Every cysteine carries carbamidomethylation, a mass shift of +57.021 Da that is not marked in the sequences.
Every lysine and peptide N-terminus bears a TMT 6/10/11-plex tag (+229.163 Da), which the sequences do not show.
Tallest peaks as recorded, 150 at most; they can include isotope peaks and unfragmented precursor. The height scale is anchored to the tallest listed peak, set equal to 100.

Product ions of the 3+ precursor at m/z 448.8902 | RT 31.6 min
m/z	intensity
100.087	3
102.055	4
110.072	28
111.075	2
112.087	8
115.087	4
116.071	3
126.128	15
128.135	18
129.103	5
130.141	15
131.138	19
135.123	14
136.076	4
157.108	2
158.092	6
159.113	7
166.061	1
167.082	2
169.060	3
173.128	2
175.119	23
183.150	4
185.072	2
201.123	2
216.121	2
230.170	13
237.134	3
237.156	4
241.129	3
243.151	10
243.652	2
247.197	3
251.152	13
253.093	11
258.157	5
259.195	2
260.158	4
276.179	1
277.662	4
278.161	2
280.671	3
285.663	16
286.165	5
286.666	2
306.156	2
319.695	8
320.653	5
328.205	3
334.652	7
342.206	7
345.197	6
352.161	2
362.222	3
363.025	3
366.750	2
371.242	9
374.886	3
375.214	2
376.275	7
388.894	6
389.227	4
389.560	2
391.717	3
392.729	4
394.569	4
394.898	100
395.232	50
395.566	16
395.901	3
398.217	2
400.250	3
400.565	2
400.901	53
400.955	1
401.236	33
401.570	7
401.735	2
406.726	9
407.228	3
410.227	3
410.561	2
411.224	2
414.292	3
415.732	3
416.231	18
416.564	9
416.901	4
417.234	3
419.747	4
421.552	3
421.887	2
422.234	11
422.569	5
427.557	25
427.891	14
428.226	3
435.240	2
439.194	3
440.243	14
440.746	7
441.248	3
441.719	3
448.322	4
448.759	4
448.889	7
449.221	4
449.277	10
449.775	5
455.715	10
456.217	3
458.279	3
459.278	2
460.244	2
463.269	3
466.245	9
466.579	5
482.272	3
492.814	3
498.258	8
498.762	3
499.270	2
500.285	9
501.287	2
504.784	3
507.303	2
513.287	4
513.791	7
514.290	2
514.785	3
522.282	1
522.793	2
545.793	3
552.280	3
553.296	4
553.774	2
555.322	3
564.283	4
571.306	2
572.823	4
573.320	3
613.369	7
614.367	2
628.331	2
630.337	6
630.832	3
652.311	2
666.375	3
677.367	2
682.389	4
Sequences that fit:
* DRS(ph)LEIM(ox)R: 99%
Formula: C49[13C]4H95N15[15N]O20PS | Calculated monoisotopic mass: 1343.6471 Da | Precursor mass error: +1.2 ppm | Matched intensity: 33% | Backbone bonds with an ion: 6 of 7 | Species: Mus musculus | Order taken from the database: I6-M7
Labelled peaks:
102.055	immonium E
112.087	immonium R-NH3
126.128	reporter
128.135	reporter
130.141	reporter
131.138	reporter
157.108	y1-H2O
158.092	y1-NH3
175.119	y1
230.170	tag ion
251.152	b2^2
258.157	y2-CH4SO
285.663	b3-H3PO4^2
286.165	b3-H3PO4^2 13C
286.666	b3-H3PO4^2 13C2
334.652	b3^2
342.206	b4-H3PO4^2
345.197	b1
371.242	y3-CH4SO
406.726	b5-H3PO4^2
407.228	b5-H3PO4^2 13C
416.231	parent-H3PO4^3
416.564	parent-H3PO4^3 13C
416.901	parent-H3PO4^3 13C2
417.234	parent-H3PO4^3 13C3
427.557	parent-CH4SO^3
427.891	parent-CH4SO^3 13C
428.226	parent-CH4SO^3 13C2
435.240	y3
448.889	parent^3
449.221	parent^3 13C
455.715	b5^2
456.217	b5^2 13C
463.269	b6-H3PO4^2
500.285	y4-CH4SO
501.287	y4-CH4SO 13C
564.283	y4
613.369	y5-CH4SO
614.367	y5-CH4SO 13C
677.367	y5

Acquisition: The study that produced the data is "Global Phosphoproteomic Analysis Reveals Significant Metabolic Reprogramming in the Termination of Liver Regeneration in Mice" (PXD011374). The sample was sourced from Mus musculus. Experimental condition: material: liver; extract: phosphopeptides (IMAC enrichment). The digestion used trypsin. Note that the data were acquired on Q Exactive Plus with HCD fragmentation.